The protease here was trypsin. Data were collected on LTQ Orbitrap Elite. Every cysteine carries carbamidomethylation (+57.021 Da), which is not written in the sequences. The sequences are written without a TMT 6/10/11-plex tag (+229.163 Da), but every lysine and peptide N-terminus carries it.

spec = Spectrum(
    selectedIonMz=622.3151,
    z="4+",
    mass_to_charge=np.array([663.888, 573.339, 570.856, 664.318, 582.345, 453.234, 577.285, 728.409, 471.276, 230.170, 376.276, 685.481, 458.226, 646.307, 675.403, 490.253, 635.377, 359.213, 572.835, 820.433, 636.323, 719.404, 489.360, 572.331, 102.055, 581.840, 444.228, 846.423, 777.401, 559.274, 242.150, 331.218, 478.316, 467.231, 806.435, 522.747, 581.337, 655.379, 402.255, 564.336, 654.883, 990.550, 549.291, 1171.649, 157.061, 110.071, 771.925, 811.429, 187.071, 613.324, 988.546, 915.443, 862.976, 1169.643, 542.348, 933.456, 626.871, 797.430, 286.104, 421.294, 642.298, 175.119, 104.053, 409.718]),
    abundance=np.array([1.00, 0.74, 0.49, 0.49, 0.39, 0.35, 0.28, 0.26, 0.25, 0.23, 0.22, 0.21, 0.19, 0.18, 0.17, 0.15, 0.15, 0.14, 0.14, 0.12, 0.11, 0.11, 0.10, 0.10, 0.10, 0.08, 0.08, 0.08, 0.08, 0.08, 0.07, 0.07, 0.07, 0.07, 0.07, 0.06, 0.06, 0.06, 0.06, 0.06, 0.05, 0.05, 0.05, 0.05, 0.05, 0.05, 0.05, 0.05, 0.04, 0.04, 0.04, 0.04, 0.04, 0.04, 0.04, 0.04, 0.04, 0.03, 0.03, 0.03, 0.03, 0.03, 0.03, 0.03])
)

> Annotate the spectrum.
y10(2+) 663.888, y8(2+) 570.856, b4 664.318, b3 577.285, y11(2+) 728.409, whole tag 230.170, y1 376.276, y4 685.481, b4-18 646.307, b2 490.253, y9(2+) 635.377, b1 359.213, a4 636.323, y11-18(2+) 719.404, y2 489.360, immonium E 102.055, b6-98 846.423, b5 777.401, b3-18 559.274, a1 331.218, y6(2+) 478.316, y13-98(2+) 806.435, y10-17(2+) 655.379, y10-18(2+) 654.883, a3 549.291, y12(2+) 771.925, int EG 187.071, y14-98(2+) 862.976, y7(2+) 542.348, b7-98 933.456, y5(2+) 421.294, immonium M 104.053

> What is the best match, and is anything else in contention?
EMSSLS[Phospho]SEGEGQNRPVLK
Confidence: fairly high
Runners-up: EMSSLSS[Phospho]EGEGQNRPVLK - very low
The doubt is over which residue is modified.

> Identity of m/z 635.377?
The peak at m/z 635.377 is y9(2+): the last 9 residues (EGQNRPVLK), charge 2+.

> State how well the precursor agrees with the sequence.
The theoretical value, m/z 622.3145, yields a relative error of +0.9 ppm.

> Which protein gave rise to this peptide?
ATP-binding cassette sub-family C member 3 (Abcc3, O88563), residues 900 to 917.

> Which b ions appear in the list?
b1, b2, b3, b4 and b5.